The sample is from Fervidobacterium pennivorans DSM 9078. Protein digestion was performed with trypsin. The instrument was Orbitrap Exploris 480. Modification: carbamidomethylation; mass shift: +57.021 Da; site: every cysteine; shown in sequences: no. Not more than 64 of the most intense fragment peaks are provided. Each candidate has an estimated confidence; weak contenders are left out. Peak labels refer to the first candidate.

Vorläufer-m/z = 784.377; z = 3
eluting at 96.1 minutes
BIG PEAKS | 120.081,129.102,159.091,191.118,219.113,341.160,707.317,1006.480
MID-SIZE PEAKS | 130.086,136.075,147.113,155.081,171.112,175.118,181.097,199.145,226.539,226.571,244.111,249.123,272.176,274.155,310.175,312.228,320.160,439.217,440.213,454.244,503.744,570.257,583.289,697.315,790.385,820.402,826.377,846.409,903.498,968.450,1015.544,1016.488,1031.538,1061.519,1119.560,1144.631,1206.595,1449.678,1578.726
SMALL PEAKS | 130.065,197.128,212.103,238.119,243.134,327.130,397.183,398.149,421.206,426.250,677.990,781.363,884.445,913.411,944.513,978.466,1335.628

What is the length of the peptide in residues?
The peptide has 19 residues.

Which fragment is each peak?
147.113: y1 +K; 310.175: y2 +Y; 439.217: y3 +E; 570.257: y4 +M; 707.317: y5 +H; 820.402: y6 +L; 1006.480: y7 +W; 503.744: y7²⁺; 1119.560: y8 +I; 1206.595: y9 +S; 1335.628: y10 +E; 1449.678: y11 +N; 1578.726: y12 +E; 846.409: y13²⁺ +L; 677.990: y16³⁺ +PGW; 219.113: b2 +AF; 320.160: b3 +T; 1016.488: b9; 129.102: y1-H2O; 130.086: y1-NH3; 421.206: y3-H2O; 191.118: a2; 155.081: internal PG; 243.134: internal LE; 249.123: internal FT; 341.160: internal PGW; 398.149: internal HME; 454.244: internal PGWL; 583.289: internal PGWLE; 120.081: imm. F; 136.075: imm. Y; 159.091: imm. W

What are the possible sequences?
AFTPGWLENESIWLHMEYK
Probability correct: 99%